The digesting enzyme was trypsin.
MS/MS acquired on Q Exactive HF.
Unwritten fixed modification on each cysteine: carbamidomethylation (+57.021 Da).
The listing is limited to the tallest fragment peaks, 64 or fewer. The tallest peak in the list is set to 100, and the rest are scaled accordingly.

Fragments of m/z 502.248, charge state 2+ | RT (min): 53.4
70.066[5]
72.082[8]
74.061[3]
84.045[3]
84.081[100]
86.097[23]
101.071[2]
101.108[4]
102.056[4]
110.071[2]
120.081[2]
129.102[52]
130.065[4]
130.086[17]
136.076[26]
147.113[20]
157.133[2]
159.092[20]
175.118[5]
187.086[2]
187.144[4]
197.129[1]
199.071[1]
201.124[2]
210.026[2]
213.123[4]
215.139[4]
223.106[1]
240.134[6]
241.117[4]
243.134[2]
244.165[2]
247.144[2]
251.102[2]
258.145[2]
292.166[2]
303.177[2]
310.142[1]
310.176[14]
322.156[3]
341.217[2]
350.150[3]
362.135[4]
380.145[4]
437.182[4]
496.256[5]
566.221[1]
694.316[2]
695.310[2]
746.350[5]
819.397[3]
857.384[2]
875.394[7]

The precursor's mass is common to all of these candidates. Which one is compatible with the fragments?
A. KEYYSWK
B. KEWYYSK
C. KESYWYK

It is C, KESYWYK. Matching b and y ions: 5 for A, 5 for B and 8 for C.

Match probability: 0.99
Ions assigned:
m/z 84.08: immonium K-NH3
m/z 129.10: y1-H2O
m/z 136.08: immonium Y
m/z 147.11: y1
m/z 159.09: immonium W
m/z 130.09: y1-NH3
m/z 310.18: y2
m/z 875.39: y6
m/z 240.13: b2-H2O
m/z 746.35: y5
m/z 496.26: y3
m/z 380.15: internal-ESY
m/z 437.18: internal-SYW
m/z 362.14: internal-ESY-H2O
m/z 101.11: a1
m/z 102.06: immonium E
m/z 241.12: b2-NH3
m/z 84.05: immonium E-H2O
m/z 292.17: y2-H2O
m/z 258.15: b2
m/z 694.32: b5
m/z 857.38: b6
m/z 566.22: internal-ESYW